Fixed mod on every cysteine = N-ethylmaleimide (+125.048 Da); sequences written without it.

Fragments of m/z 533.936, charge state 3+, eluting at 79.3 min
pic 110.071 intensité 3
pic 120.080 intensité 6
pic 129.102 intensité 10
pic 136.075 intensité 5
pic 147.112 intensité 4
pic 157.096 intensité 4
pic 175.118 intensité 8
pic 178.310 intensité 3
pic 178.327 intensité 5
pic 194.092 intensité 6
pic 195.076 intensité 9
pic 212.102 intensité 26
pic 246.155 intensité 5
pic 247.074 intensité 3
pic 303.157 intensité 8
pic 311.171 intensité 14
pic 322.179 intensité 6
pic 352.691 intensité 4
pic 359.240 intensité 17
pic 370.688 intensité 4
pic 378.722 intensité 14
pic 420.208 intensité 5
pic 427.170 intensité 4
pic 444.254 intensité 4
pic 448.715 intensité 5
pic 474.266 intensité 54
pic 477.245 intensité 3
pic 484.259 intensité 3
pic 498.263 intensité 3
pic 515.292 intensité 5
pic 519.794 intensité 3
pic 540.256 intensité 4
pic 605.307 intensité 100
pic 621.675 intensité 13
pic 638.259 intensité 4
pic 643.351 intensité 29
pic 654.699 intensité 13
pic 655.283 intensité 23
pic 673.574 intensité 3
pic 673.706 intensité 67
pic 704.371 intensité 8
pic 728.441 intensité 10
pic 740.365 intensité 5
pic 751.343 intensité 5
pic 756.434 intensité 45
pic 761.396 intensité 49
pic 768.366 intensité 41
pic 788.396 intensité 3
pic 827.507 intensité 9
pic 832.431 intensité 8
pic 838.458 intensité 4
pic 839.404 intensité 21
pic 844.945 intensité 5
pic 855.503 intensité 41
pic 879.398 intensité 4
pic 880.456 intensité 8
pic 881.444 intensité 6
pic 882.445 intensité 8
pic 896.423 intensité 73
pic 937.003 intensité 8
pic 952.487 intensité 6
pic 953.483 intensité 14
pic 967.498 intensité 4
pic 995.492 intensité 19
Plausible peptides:
1) W[Dioxidation]AHLDIAGVMDLAR 85%
2) something unlisted 15%
Mods: dioxidation on W1; Chemical formula: C70H110N20O21S; Bonds covered: 11 of 13; Neutral mass: 1598.786 Da; Residues whose order the peaks leave open: W1-H3
Labelled peaks: 110.07 imm H; 129.10 int. GV-CO; 157.10 int. GV; 175.12 y1; 246.16 y2; 247.07 int. MD; 303.16 y5²⁺; 352.69 y6²⁺; 359.24 y3; 420.21 b7²⁺; 427.17 b3; 448.72 b8²⁺; 474.27 y4; 540.26 b4; 605.31 y5; 655.28 b5; 704.37 y6; 761.40 y7; 768.37 b6; 832.43 y8; 839.40 b7; 896.42 b8; 967.50 a9; 995.49 b9

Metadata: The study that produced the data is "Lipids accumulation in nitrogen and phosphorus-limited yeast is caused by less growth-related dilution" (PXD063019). The study covers Yarrowia lipolytica and Rhodotorula toruloides. Experimental condition: strain: IFO0880; material: cells; method: label-free data-dependent acquisition, Orbitrap Fusion Lumos. enzyme=trypsin. Acquired with HCD fragmentation.